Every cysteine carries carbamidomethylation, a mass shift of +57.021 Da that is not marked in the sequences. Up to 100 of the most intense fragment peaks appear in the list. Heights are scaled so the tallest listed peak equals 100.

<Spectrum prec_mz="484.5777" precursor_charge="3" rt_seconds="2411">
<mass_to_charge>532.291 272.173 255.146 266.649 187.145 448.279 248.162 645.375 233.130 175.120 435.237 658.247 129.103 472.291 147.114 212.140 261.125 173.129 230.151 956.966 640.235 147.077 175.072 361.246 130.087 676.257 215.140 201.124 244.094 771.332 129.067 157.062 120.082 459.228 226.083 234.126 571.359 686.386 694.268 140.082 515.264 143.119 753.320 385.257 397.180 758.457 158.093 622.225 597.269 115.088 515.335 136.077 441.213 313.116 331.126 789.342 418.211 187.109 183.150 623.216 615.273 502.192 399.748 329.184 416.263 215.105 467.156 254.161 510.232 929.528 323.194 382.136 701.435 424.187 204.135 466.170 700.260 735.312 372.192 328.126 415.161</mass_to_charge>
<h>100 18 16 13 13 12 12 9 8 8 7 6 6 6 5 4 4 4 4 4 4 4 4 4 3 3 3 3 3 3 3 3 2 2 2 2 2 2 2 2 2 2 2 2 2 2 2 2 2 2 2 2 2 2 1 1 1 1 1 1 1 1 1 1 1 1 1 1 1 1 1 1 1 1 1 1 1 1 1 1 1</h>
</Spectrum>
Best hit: SSSSSSGGGLLPYPR
Assignment confidence: 0.99
Other candidates: none
Modifications: none
Molecular formula: C61H98N18O23
Theoretical neutral mass: 1450.7052 Da
Precursor error: +4.2 ppm
Intensity explained: 58%
Backbone bonds with an ion: 8 of 14
Protein: Zinc finger C3H1 domain-containing protein (ZFC3H1, O60293)
Position in protein: 40-54
Organism: Homo sapiens
Observed mass: 1450.711 Da
Assigned peaks:
y4: 532.291
y2: 272.173
y2-NH3: 255.146
y4²⁺: 266.649
y5: 645.375
PY-CO internal: 233.130
y1: 175.120
y3: 435.237
PY internal: 261.125
a2: 147.077
b2: 175.072
b9-H2O: 676.257
b3-H2O: 244.094
b2-H2O: 157.062
b9: 694.268
y4-NH3: 515.264
y6: 758.457
y1-NH3: 158.093
immonium Y: 136.077
b4-H2O: 331.126
b10-H2O: 789.342
y3-NH3: 418.211
y2-H2O: 254.161
y9: 929.528
y5²⁺: 323.194

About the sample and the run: Species: Homo sapiens. Proteins were subjected to digestion with trypsin. Peptides were fragmented with HCD.